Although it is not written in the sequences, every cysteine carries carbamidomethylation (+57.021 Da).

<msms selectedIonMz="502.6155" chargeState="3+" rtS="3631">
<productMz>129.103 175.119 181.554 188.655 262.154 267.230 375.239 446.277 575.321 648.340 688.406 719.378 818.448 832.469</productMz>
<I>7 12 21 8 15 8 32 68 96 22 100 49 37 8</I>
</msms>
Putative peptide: VAKSFDAVLEALSR (99%)
Chemical formula: C67H112N18O21
Monoisotopic mass: 1504.8249 Da
Mass error: -0.2 ppm
Protein match: Coiled-coil and C2 domain-containing protein 1A (CC2D1A, Q6P1N0)
Protein positions: 289-302
Taxon: Homo sapiens
Residues the ladder does not order: V1-D6
Assigned peaks: y6 (688.41), y5 (575.32), y4 (446.28), b7 (719.38), b8 (818.45), y3 (375.24), b6 (648.34), y2 (262.15), y1 (175.12)

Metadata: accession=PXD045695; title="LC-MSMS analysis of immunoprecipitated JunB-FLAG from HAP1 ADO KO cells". Sample organism: Homo sapiens. Sample details: strain: HAP1; material: cells; genotype: ADO knockout, transfected with JUNB-FLAG plasmid; health: chronic myelogenous leukemia derived cell line; treatment: non-targeting control siRNA; dose: 25 nM siRNA; medium: IMDM; extract: JUNB-FLAG immunoprecipitation (Flag-Trap), Arg-C digest. Acquisition: HCD on Orbitrap Eclipse.